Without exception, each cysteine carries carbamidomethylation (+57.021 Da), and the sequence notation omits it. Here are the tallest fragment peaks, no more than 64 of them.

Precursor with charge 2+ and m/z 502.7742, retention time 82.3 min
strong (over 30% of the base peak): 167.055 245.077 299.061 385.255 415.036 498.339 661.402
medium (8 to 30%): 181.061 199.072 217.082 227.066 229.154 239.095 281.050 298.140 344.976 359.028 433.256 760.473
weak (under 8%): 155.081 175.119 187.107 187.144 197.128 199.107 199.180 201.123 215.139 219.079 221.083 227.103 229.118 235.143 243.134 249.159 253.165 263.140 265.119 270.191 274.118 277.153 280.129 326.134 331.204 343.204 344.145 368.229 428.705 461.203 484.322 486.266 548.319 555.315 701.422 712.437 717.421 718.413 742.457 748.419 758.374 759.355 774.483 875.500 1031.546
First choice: YEDIPVIR (weak); or YEDIVPIR (very weak)
Two adjacent residues could be the other way round.
Fragment ions (first sequence): 175.119 y1, 265.119 a2, 270.191 y2-H2O, 484.322 y4, 712.437 y6

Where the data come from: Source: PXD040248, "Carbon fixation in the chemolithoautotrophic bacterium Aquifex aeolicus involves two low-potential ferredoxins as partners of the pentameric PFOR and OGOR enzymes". The sample material stems from Aquifex aeolicus. Sample details: strain: VF5; material: cells; medium: SME mineral medium with thiosulfate under H2/CO2; time: late exponential phase; extract: total protein extract (5% SDS), S-Trap digestion. Proteolysis: trypsin. Instrument = Q Exactive; fragmentation = HCD.